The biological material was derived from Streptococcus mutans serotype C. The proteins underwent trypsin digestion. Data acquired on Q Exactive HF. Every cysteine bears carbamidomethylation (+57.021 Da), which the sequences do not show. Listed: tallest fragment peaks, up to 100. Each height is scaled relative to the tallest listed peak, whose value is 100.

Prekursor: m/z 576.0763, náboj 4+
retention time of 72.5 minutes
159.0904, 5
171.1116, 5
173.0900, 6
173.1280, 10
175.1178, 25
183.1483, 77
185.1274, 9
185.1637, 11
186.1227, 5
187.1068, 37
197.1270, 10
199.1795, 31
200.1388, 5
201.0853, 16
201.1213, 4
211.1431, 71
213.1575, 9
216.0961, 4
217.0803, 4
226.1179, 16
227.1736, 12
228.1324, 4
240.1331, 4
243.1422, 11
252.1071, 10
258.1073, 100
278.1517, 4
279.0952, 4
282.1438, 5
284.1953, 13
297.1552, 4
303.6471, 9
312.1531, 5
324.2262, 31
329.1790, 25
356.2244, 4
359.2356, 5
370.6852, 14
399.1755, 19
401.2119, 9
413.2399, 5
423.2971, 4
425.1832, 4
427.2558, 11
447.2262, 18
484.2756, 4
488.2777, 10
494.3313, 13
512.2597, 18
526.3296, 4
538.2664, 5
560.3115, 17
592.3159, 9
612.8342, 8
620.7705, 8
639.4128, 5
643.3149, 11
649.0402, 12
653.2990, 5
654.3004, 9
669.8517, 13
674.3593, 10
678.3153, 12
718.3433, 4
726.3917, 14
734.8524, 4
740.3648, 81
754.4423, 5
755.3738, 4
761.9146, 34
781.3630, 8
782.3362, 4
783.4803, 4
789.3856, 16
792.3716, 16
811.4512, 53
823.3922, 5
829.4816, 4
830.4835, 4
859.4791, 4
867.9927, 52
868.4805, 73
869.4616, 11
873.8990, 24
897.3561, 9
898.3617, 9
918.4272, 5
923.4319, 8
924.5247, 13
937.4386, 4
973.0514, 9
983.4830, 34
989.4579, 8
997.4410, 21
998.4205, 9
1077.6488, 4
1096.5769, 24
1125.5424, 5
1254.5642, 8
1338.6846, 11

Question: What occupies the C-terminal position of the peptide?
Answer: Arginine, symbol R.

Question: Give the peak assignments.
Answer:
175.1178 y(1) +R
401.2119 y(3) +PE
643.3149 y(6) +GAN
740.3648 y(7) +P
370.6852 y(7)++
983.4830 y(9) +DK
1096.5769 y(10) +I
612.8342 y(11)++ +K
1338.6846 y(12) +N
669.8517 y(12)++
726.3917 y(13)++ +I
761.9146 y(14)++ +A
811.4512 y(15)++ +V
867.9927 y(16)++ +I
924.5247 y(17)++ +I
973.0514 y(18)++ +P
649.0402 y(18)+++
258.1073 b(3) +AAD
859.4791 y(16)-NH3++
226.1179 int PGA
284.1953 int IVA
312.1531 int DVP
324.2262 int PII
356.2244 int INK
423.2971 int VPII
494.3313 int PIIVA

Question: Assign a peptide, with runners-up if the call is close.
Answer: AADVPIIVAINKIDKPGANPER - almost certain
Probably mixed in: NHFIPQAEDWEALR (3+), giving b(2) 252.1071, y(3) 359.2356, b(3) 399.1755, y(4) 488.2777, b(4) 512.2597, y(5) 674.3593, y(6) 789.3856, y(7) 918.4272, y(8) 989.4579